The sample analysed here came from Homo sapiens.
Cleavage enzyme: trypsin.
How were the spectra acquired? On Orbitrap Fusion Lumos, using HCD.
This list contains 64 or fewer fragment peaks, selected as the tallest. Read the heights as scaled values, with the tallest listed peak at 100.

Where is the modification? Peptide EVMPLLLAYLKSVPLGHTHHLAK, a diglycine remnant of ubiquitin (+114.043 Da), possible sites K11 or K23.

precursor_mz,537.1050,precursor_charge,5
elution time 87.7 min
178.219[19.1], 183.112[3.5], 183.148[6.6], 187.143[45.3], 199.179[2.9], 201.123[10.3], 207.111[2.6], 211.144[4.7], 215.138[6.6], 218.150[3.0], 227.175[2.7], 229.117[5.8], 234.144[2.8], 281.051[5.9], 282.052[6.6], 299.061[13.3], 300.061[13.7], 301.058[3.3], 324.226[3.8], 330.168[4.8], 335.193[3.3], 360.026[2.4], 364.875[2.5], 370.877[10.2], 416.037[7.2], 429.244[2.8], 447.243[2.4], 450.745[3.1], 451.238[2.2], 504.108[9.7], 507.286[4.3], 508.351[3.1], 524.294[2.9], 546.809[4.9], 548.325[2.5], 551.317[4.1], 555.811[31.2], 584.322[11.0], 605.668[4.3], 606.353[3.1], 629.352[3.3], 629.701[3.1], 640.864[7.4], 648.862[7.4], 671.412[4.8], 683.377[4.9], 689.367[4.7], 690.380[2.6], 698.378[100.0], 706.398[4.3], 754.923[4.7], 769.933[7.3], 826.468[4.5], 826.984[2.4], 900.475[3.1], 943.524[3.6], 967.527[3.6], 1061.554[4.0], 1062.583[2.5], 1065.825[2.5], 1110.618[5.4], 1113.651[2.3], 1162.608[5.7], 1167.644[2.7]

The answer is K11, corresponding to EVMPLLLAYLK[GG]SVPLGHTHHLAK. Checked against y10³⁺ at 370.877, y10²⁺ at 555.811 and y12²⁺ at 648.862: K11 fits, no fit for K23.

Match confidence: almost certain
Peak identities: 201.123: a2, 218.150: y2, 229.117: b2, 324.226: int. PLL, 370.877: y10³⁺, 429.244: int. K[GG]SV, 450.745: y8²⁺, 507.286: y9²⁺, 508.351: int. PLLLA, 546.809: y10-H2O²⁺, 551.317: y14³⁺, 555.811: y10²⁺, 605.668: y15³⁺, 629.352: y16³⁺, 648.862: y12²⁺, 671.412: int. PLLLAY, 683.377: b6, 689.367: y6-NH3, 706.398: y6, 769.933: y13²⁺, 826.468: y14²⁺, 900.475: y8, 943.524: y16²⁺, 1110.618: y10